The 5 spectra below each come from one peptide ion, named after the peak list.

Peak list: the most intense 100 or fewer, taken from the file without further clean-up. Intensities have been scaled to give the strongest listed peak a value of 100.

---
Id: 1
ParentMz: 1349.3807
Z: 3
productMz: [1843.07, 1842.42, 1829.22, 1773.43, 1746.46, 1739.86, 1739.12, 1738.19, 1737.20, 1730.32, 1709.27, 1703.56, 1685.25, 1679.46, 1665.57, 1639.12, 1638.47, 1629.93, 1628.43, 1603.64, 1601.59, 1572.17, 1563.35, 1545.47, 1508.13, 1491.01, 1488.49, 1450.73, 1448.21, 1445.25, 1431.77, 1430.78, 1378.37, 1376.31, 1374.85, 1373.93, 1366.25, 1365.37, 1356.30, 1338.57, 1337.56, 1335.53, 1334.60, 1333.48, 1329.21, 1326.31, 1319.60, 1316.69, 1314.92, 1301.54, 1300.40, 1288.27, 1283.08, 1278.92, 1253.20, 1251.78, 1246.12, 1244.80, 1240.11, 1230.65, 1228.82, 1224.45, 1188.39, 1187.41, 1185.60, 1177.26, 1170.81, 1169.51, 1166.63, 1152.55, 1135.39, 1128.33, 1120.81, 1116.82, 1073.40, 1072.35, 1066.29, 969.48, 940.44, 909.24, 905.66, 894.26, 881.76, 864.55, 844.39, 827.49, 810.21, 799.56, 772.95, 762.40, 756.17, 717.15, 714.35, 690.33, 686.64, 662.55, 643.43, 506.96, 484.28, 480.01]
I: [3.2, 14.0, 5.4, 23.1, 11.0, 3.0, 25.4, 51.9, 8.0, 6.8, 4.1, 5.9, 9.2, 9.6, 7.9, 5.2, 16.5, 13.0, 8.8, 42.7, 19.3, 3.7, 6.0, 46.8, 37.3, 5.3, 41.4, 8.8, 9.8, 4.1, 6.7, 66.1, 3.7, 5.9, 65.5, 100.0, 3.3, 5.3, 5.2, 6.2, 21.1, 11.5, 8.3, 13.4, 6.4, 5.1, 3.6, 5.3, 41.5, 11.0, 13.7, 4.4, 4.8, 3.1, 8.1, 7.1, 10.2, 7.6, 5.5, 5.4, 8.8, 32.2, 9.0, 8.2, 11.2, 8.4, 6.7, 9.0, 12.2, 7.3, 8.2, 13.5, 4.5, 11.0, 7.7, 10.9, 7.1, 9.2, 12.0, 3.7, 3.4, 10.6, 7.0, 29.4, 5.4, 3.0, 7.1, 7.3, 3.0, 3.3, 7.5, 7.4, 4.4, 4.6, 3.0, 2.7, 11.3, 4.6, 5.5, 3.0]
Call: QFLLAAEAIDDIPFGITSNSGVFSKYQLDKDGVVLFK - 90%
Precursor error: +2.8 ppm
Taxon: Mus musculus
Measured neutral mass: 4045.120 Da
Ion assignments: 662.55 -> y6; 905.66 -> y8; 894.26 -> y15^2+; 1166.63 -> y21^2+; 1373.93 -> y25^2+; 1545.47 -> y28^2+; 844.39 -> b8; 1187.41 -> b11; 1628.43 -> y30-H2O^2+; 484.28 -> b4-H2O; 827.49 -> b8-NH3; 940.44 -> b9-NH3; 1169.51 -> b11-H2O; 1448.21 -> b27-H2O^2+; 1601.59 -> b15 or y29^2+

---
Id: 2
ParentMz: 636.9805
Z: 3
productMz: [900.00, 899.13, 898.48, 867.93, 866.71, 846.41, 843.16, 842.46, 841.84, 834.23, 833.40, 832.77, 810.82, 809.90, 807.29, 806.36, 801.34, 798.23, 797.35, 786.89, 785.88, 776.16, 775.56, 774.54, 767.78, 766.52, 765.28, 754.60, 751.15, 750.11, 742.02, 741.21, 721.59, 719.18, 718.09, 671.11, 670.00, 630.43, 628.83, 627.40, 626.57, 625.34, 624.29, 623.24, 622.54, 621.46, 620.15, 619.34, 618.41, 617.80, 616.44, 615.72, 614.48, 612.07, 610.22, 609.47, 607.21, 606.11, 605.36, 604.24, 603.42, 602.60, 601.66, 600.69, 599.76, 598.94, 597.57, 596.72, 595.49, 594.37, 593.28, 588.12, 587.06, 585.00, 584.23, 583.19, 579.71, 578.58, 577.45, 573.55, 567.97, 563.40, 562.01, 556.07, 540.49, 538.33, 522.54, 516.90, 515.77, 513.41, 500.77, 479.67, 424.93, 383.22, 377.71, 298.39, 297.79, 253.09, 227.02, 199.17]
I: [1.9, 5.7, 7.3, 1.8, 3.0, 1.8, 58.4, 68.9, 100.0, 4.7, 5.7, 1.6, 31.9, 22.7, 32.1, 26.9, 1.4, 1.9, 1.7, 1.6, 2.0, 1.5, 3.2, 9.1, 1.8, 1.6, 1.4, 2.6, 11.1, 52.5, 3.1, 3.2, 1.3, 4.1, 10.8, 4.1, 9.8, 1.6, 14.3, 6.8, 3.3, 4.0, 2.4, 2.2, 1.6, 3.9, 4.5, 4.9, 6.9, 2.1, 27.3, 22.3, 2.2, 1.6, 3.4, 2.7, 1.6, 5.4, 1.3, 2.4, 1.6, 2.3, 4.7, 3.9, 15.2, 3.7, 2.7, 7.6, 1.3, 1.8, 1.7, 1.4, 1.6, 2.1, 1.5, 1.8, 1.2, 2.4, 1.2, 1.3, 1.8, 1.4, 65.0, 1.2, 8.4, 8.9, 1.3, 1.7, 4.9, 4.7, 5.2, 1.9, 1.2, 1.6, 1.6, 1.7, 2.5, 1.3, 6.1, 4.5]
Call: ILALC[Carbamidomethyl]M[Oxidation]GNHELYM[Oxidation]RR - 99%
Precursor error: +1.5 ppm
Measured neutral mass: 1907.920 Da
Ion assignments: 670.00 -> y10^2+; 750.11 -> y11^2+; 806.36 -> y12^2+; 538.33 -> y12^3+; 841.84 -> y13^2+; 562.01 -> y13^3+; 898.48 -> y14^2+; 624.29 -> y4-NH3; 199.17 -> a2

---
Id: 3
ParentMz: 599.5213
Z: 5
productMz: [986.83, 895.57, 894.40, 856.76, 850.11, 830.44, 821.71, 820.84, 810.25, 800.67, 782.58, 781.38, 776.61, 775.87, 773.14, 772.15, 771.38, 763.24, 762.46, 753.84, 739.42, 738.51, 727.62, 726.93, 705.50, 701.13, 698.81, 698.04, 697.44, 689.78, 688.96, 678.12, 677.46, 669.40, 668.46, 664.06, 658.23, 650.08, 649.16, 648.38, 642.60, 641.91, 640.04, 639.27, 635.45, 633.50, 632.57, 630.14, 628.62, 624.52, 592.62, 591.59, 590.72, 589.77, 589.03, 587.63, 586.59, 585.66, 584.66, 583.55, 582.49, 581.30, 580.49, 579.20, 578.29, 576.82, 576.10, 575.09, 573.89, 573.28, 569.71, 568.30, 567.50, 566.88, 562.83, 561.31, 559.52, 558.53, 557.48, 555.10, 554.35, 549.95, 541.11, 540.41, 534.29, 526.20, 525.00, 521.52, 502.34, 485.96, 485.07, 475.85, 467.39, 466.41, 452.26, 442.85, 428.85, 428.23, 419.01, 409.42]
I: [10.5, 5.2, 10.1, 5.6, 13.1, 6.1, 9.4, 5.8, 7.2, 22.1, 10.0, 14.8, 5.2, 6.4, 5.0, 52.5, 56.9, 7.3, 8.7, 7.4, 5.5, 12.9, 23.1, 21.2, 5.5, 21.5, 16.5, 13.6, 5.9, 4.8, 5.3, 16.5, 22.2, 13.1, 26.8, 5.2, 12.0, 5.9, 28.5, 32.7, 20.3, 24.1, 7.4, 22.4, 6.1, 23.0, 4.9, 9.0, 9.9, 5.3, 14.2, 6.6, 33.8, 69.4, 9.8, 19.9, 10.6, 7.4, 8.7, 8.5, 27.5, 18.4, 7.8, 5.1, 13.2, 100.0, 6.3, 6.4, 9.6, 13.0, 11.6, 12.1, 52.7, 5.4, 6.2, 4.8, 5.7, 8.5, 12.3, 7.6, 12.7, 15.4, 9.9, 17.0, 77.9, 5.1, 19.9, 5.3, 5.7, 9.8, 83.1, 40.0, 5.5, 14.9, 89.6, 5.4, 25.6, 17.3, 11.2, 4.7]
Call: DRPHEGTRPVHAVFVSEGKILTTGFSR - 99%
Precursor error: +2.3 ppm
Taxon: Mus musculus
Measured neutral mass: 2992.570 Da
Ion assignments: 567.50 -> y5; 668.46 -> y6; 781.38 -> y7; 894.40 -> y8; 648.38 -> y12^2+; 698.04 -> y13^2+; 771.38 -> y14^2+; 641.91 -> b11^2+; 677.46 -> b12^2+; 726.93 -> b13^2+; 485.07 -> b13^3+; 800.67 -> b14^2+; 534.29 -> b14^3+; 850.11 -> b15^2+; 986.83 -> b18^2+; 669.40 -> y6 M+1; 895.57 -> y8 M+1

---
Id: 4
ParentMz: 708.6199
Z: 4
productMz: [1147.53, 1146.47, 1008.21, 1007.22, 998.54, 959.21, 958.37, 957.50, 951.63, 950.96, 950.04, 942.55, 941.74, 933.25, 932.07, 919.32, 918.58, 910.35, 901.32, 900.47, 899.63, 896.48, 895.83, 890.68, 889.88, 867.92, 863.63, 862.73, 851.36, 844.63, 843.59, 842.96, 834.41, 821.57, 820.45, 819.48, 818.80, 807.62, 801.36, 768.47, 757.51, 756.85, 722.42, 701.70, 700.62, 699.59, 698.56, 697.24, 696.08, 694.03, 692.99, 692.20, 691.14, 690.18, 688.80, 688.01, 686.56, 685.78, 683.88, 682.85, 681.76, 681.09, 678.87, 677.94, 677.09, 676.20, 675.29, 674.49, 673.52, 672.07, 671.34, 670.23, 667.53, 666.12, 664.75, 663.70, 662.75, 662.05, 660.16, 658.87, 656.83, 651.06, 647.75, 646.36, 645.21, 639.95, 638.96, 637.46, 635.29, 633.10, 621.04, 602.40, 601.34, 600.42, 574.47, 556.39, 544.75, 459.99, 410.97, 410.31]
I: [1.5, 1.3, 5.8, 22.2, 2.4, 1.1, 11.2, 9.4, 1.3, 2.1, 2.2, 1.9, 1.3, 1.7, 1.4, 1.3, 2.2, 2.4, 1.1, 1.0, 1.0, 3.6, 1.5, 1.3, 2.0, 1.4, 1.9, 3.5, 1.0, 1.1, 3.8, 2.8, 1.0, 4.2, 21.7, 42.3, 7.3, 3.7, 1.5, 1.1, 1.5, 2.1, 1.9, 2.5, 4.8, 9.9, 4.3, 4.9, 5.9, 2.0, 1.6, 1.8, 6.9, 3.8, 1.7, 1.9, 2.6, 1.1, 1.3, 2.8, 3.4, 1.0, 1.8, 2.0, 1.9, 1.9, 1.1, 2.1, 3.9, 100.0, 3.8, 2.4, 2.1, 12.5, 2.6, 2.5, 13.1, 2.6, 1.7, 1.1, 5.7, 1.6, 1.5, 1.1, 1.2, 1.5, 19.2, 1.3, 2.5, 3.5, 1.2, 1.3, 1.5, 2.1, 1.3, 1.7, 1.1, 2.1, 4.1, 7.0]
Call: LSKDPNIVIAKM[Oxidation]DATANDVPSPYEVK - 99%
Precursor error: +2.9 ppm
Taxon: Mus musculus
Measured neutral mass: 2830.450 Da
Ion assignments: 635.29 -> y5; 819.48 -> y7; 918.58 -> y8; 696.08 -> y13^2+; 807.62 -> b15^2+; 842.96 -> b16^2+; 957.50 -> b18^2+; 638.96 -> b18^3+; 1007.22 -> b19^2+; 672.07 -> b19^3+; 666.12 -> b19-NH3^3+ or b19-H2O^3+; 820.45 -> y7 M+1

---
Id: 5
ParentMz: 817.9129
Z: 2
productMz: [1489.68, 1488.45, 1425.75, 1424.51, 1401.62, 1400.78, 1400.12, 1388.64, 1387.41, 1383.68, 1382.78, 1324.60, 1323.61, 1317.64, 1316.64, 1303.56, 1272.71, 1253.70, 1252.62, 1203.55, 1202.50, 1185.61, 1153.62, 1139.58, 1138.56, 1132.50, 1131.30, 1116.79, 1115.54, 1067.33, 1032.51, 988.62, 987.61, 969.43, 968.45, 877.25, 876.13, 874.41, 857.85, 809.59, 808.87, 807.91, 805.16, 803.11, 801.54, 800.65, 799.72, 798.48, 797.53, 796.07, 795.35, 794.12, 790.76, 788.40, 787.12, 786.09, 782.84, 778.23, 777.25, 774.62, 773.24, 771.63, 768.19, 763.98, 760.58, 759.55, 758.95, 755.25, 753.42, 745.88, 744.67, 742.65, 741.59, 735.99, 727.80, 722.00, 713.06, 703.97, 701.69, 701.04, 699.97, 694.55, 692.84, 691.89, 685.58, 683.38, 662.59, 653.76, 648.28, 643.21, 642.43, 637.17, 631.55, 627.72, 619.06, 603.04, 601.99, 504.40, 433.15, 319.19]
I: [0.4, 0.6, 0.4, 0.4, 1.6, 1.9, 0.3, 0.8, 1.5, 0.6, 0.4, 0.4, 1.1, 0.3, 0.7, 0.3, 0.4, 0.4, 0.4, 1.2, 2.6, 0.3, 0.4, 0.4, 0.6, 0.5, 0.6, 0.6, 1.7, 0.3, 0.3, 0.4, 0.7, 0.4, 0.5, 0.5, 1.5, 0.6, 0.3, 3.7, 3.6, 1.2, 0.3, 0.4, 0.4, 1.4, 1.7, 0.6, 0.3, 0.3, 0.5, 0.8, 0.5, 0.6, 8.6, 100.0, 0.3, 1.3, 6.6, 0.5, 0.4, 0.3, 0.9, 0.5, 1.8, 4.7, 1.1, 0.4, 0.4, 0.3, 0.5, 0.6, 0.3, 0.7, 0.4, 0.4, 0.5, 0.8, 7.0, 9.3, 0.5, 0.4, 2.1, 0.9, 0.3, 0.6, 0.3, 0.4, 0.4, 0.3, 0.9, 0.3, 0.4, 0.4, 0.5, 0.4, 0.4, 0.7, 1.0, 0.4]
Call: SM[Oxidation]PTSGALDRVANATK - 90%
Precursor error: +1.1 ppm
Taxon: Mus musculus
Measured neutral mass: 1633.811 Da
Ion assignments: 759.55 -> y7; 701.04 -> y14^2+; 808.87 -> prec-H2O^2+; 760.58 -> y7 M+1

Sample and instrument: Taxon: Mus musculus. enzyme=trypsin. Instrument: LTQ Orbitrap. Low-resolution MS/MS; allow 0.5 m/z on fragment masses.